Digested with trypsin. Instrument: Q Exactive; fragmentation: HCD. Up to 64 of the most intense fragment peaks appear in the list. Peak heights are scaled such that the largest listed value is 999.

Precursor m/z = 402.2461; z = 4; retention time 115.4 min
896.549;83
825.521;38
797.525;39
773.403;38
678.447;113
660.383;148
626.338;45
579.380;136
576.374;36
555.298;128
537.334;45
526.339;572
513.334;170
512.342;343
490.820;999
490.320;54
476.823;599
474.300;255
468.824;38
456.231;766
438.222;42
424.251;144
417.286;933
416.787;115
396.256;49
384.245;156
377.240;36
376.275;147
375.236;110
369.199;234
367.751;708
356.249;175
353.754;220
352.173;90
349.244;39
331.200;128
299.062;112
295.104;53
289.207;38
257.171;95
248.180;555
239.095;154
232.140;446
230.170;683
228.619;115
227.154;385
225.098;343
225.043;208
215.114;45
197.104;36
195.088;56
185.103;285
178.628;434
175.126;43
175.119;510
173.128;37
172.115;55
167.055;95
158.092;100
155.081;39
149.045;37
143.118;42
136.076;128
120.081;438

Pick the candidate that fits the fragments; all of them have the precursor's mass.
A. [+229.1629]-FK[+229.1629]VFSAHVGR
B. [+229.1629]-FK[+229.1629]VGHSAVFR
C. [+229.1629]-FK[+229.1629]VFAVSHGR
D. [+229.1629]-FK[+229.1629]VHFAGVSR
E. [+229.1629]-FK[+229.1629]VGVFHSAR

Result: C, [+229.1629]-FK[+229.1629]VFAVSHGR. In terms of matched b and y ions, the counts are 8 for A, 5 for B, 14 for C, 5 for D and 5 for E.

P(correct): 99%
Assigned peaks:
  175.119 y1 +R
  232.140 y2 +G
  369.199 y3 +H
  185.103 y3^2+
  456.231 y4 +S
  228.619 y4^2+
  555.298 y5 +V
  626.338 y6 +A
  773.403 y7 +F
  377.240 b1 +[+229.1629]-F
  367.751 b2^2+ +K[+229.1629]
  417.286 b3^2+ +V
  490.820 b4^2+ +F
  526.339 b5^2+ +A
  158.092 y1-NH3
  215.114 y2-NH3
  352.173 y3-NH3
  438.222 y4-H2O
  349.244 a1
  195.088 internal HG
  197.104 internal SH-CO
  225.098 internal SH
  120.081 imm F
  230.170 intact tag